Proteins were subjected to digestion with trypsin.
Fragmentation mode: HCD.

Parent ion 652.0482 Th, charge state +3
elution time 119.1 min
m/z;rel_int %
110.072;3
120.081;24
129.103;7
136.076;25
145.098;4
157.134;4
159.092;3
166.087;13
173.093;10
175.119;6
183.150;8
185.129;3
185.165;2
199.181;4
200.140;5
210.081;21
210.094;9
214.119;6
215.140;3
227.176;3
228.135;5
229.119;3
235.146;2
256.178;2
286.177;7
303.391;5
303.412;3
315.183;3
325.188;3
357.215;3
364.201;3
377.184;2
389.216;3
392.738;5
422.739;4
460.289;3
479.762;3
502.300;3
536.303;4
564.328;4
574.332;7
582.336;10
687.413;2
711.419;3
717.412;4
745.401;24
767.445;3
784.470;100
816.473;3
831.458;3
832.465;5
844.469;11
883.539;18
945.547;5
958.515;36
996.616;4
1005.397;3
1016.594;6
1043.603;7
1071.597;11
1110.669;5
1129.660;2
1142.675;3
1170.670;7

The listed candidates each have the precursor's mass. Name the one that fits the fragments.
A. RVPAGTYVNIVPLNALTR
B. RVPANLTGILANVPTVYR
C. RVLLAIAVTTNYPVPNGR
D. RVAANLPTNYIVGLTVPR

Chosen: A (RVPAGTYVNIVPLNALTR).

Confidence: almost certain
What each peak is:
Y immonium: 136.076
internal-AL-CO: 157.134
y1: 175.119
internal-AL: 185.129
internal-NI-CO: 200.140
internal-VN: 214.119
internal-LT: 215.140
internal-NI: 228.135
b2: 256.178
internal-ALT: 286.177
internal-PLN: 325.188
b7-H2O++: 364.201
internal-YVN: 377.184
y7++: 392.738
b8++: 422.739
y4: 460.289
b9++: 479.762
b10++: 536.303
b6-H2O: 564.328
y5: 574.332
b6: 582.336
y6: 687.413
b7: 745.401
y7-NH3: 767.445
y7: 784.470
a8: 816.473
b8: 844.469
y8: 883.539
b9: 958.515
y9: 996.616
a10: 1043.603
b10: 1071.597
y10: 1110.669
a11: 1142.675
b11: 1170.670